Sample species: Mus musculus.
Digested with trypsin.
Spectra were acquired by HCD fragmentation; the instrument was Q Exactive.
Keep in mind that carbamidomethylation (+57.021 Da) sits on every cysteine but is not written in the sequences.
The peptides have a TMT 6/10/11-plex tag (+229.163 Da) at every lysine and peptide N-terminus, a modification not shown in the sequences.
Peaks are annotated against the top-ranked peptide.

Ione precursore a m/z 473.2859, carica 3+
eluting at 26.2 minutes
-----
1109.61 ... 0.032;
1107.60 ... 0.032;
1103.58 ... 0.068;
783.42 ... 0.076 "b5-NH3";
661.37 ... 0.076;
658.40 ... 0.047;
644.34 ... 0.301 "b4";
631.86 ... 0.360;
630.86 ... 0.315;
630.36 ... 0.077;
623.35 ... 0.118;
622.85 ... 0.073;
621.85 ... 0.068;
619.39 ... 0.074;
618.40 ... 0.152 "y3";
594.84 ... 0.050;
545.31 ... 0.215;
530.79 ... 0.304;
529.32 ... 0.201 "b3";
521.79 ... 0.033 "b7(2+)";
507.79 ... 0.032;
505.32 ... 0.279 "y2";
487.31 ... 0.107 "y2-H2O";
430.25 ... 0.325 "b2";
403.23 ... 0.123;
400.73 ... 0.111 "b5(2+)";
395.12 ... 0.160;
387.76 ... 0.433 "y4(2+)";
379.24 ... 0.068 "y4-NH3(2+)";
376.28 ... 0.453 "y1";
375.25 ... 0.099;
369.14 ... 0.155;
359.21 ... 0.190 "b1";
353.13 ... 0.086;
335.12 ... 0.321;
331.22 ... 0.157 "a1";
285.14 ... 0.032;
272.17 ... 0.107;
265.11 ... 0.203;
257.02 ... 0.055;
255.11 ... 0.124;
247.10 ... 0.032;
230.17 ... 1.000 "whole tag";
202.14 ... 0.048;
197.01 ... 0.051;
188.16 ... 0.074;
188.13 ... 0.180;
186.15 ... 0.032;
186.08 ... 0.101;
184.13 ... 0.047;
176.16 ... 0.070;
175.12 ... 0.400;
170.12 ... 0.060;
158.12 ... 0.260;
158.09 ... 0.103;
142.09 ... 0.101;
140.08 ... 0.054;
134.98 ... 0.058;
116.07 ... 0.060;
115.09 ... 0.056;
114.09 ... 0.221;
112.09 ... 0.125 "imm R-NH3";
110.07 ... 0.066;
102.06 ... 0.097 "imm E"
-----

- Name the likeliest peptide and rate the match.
  1. EAVDRLEK (confidence 99%)

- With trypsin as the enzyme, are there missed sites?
  The number of missed sites is 1: after R5.

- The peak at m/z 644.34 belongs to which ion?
  For m/z 644.34, the assignment is b4: the first 4 residues (EAVD), charge 1+.

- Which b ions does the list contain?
  b1, b2, b3, b4, b5 and b7.

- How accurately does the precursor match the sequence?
  The error is +1.2 ppm relative to the theoretical m/z of 473.2854.